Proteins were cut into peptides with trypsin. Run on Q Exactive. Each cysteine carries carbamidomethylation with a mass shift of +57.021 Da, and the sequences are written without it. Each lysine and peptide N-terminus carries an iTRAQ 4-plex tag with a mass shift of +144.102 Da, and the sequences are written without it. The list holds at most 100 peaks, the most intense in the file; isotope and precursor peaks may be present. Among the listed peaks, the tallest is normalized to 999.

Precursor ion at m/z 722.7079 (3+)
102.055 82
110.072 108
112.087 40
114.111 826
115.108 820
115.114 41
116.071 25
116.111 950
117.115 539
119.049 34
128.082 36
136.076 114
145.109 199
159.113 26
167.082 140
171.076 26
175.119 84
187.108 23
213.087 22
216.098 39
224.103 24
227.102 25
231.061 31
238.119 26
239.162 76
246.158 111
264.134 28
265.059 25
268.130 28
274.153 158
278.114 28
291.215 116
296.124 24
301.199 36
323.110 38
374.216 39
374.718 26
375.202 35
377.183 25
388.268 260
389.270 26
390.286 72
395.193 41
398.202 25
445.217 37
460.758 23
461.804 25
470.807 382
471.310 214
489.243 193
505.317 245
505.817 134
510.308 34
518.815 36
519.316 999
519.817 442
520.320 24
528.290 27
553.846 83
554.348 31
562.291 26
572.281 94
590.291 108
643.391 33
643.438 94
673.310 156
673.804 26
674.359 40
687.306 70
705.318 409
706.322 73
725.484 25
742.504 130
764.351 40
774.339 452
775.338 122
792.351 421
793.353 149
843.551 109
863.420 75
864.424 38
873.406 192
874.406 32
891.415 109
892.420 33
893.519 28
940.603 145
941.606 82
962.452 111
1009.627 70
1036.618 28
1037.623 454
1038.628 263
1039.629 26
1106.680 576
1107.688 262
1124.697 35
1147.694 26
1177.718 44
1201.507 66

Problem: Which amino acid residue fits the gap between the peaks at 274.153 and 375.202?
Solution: A difference of 101.049 is observed; it matches threonine (T), residue mass 101.048.

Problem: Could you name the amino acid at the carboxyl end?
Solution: Residue: lysine (K).

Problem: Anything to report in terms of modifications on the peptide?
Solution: Yes: phosphorylation on S10.

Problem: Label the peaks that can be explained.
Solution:
- 102.055: imm E
- 112.087: imm R-NH3
- 114.111: tag reporter
- 115.108: tag reporter
- 115.114: tag reporter
- 116.111: tag reporter
- 117.115: tag reporter
- 145.109: whole tag
- 159.113: internal-SV-CO
- 187.108: internal-SV
- 216.098: internal-TN
- 246.158: a1
- 265.059: internal-PS[Phospho]
- 274.153: b1
- 291.215: y1
- 375.202: b2
- 388.268: y2
- 389.270: y2 isotope
- 461.804: y7-H2O 2+
- 470.807: y7 2+
- 471.310: y7 2+ isotope
- 489.243: b3
- 505.317: y8-H3PO4 2+
- 505.817: y8-H3PO4 2+ isotope
- 553.846: y9-H3PO4 2+
- 554.348: y9-H3PO4 2+ isotope
- 572.281: b4-H2O
- 590.291: b4
- 643.438: y4
- 687.306: b5-H2O
- 705.318: b5
- 706.322: b5 isotope
- 725.484: y5-NH3
- 742.504: y5
- 764.351: a6
- 774.339: b6-H2O
- 775.338: b6-H2O isotope
- 792.351: b6
- 793.353: b6 isotope
- 843.551: y6
- 863.420: a7
- 864.424: a7 isotope
- 873.406: b7-H2O
- 874.406: b7-H2O isotope
- 891.415: b7
- 892.420: b7 isotope
- 940.603: y7
- 941.606: y7 isotope
- 962.452: b8
- 1009.627: y8-H3PO4
- 1106.680: y9-H3PO4
- 1107.688: y9-H3PO4 isotope
- 1177.718: y10-H3PO4

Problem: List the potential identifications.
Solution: ETNTDSVAPS[Phospho]PTVVRPK
How sure: 0.99

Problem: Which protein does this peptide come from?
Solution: Protein KIBRA (Wwc1, Q5SXA9), residues 882 to 898.